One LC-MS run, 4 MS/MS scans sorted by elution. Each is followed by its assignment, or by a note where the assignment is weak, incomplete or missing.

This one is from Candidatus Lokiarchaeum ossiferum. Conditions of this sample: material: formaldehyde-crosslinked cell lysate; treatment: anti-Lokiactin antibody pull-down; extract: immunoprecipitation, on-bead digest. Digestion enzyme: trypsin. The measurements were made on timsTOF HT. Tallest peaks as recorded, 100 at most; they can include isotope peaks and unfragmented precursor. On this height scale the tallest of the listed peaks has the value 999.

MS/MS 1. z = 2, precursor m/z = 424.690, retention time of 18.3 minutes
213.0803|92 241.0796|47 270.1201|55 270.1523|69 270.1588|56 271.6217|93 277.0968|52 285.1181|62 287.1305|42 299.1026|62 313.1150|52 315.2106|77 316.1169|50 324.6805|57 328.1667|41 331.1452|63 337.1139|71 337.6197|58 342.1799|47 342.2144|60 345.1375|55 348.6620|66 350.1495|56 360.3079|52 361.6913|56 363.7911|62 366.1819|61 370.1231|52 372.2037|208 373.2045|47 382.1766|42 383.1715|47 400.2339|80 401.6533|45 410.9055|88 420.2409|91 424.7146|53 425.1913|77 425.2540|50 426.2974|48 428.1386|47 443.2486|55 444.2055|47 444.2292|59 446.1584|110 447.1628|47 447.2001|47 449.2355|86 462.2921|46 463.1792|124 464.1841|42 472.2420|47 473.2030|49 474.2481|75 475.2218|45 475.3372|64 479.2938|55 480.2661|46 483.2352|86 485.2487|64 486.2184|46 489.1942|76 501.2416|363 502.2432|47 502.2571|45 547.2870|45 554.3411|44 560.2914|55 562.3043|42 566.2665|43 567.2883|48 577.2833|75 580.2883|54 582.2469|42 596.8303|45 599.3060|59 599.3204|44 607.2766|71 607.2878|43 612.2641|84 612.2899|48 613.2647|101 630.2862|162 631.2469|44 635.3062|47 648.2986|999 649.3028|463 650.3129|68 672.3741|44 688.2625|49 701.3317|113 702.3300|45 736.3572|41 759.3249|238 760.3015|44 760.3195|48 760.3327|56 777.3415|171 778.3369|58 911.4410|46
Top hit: AEGKWEE
How sure: 0.65
Observed mass: 847.365 Da
Annotation: 372.2037 [internal GKW]; 373.2045 [internal GKW iso1]; 463.1792 [y3]; 464.1841 [y3 iso1]; 501.2416 [internal EGKW]; 502.2432 [internal EGKW iso1]; 630.2862 [y5-H2O]; 648.2986 [y5]; 649.3028 [y5 iso1]; 701.3317 [b6]; 702.3300 [b6 iso1]; 759.3249 [y6-H2O]; 760.3015 [y6-NH3]; 760.3327 [y6-H2O iso1]; 777.3415 [y6]

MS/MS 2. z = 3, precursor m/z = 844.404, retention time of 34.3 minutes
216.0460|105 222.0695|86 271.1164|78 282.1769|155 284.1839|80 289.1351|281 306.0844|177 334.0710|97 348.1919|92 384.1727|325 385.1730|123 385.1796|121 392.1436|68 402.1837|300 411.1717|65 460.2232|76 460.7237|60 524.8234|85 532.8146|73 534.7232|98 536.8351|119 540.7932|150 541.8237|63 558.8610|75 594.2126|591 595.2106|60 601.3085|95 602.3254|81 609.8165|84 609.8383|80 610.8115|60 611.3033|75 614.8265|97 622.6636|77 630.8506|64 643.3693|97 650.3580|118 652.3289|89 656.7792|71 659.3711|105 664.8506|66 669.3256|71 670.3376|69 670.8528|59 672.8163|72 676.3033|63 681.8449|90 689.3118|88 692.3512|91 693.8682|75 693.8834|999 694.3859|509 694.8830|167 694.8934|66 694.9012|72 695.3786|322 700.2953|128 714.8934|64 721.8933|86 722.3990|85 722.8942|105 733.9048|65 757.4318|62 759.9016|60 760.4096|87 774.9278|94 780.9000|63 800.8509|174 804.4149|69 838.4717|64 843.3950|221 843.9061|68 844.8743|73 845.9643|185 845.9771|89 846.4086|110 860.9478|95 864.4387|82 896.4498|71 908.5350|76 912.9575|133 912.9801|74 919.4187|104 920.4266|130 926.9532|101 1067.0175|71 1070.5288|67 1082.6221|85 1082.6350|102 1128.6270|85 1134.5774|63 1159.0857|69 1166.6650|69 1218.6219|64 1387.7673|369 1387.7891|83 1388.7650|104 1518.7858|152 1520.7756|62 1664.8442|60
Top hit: none found
Observed mass: 2530.190 Da

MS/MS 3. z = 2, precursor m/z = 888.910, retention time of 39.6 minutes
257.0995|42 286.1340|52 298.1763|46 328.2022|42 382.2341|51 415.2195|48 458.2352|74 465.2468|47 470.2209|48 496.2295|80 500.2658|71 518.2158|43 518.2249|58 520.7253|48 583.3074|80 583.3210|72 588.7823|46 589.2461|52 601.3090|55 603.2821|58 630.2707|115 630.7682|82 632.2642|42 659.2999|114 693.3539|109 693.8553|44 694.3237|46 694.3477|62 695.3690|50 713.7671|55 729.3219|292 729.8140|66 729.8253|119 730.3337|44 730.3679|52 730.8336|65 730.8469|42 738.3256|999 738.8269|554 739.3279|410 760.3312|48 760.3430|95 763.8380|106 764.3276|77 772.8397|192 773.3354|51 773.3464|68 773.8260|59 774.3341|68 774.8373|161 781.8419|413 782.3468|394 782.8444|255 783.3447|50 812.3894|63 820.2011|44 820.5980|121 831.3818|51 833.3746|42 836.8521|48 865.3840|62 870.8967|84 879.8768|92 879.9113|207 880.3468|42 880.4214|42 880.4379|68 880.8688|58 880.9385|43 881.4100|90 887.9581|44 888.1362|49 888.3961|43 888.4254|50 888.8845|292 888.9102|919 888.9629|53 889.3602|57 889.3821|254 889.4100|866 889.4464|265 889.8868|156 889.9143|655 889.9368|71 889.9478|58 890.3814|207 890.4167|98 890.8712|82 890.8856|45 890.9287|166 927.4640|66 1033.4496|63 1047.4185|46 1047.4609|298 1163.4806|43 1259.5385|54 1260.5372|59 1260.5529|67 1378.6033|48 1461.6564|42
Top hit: unassigned
Observed mass: 1775.805 Da

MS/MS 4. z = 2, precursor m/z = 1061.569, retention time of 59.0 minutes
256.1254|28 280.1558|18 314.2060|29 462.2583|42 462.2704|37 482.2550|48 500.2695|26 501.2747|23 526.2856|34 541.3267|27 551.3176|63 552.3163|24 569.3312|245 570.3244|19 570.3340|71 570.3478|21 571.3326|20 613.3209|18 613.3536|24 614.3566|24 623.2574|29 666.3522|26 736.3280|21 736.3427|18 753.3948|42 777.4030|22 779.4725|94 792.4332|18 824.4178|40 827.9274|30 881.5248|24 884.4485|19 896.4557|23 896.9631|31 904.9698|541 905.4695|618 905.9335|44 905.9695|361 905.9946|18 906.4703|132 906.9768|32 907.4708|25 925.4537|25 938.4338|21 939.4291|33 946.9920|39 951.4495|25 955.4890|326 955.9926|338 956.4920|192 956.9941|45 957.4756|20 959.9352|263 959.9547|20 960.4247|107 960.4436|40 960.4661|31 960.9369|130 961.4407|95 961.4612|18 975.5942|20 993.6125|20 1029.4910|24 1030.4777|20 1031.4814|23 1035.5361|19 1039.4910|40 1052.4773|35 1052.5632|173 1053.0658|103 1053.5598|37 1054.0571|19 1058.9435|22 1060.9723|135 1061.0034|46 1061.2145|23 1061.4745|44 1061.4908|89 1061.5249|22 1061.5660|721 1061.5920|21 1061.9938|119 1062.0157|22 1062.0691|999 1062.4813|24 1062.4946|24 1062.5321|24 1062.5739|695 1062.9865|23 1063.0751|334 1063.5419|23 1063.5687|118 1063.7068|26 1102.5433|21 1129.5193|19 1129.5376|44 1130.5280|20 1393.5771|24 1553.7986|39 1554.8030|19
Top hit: no confident match
Observed mass: 2121.123 Da